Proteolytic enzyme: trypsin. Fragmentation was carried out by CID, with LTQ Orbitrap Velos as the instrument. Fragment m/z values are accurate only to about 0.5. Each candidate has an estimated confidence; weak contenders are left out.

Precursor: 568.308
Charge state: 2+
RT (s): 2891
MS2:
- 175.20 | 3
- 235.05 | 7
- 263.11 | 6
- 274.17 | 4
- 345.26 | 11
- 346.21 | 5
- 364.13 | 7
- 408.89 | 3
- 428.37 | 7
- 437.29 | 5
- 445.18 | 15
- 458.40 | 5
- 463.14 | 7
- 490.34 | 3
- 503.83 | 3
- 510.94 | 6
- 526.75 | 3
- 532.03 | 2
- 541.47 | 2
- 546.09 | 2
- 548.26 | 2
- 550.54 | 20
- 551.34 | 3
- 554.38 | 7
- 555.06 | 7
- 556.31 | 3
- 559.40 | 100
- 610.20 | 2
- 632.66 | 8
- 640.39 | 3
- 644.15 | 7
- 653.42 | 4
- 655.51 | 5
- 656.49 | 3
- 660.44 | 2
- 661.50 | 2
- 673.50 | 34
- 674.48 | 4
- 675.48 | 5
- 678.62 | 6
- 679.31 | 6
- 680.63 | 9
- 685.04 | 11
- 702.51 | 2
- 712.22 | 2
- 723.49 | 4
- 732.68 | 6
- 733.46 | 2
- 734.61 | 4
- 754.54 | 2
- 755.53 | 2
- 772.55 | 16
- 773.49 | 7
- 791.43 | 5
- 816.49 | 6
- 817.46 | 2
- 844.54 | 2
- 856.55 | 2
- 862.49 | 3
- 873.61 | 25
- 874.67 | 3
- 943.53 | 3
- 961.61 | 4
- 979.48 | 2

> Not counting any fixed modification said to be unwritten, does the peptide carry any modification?
No, none.

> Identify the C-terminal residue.
Arginine (R).

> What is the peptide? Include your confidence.
DFTVNTLAVR (99%)

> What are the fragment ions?
175.20: y1; 274.17: y2; 345.26: y3; 458.40: y4; 673.50: y6; 772.55: y7; 873.61: y8; 263.11: b2; 364.13: b3; 463.14: b4; 791.43: b7; 862.49: b8; 961.61: b9; 541.47: y5-H2O; 655.51: y6-H2O; 754.54: y7-H2O; 755.53: y7-NH3; 445.18: b4-H2O; 844.54: b8-H2O; 943.53: b9-H2O; 674.48: y6 isotope; 874.67: y8 isotope

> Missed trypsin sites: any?
No missed sites.

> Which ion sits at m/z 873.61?
It is y8 at m/z 873.61: the last 8 residues (TVNTLAVR), charge 1+.

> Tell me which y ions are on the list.
y1, y2, y3, y4, y6, y7 and y8.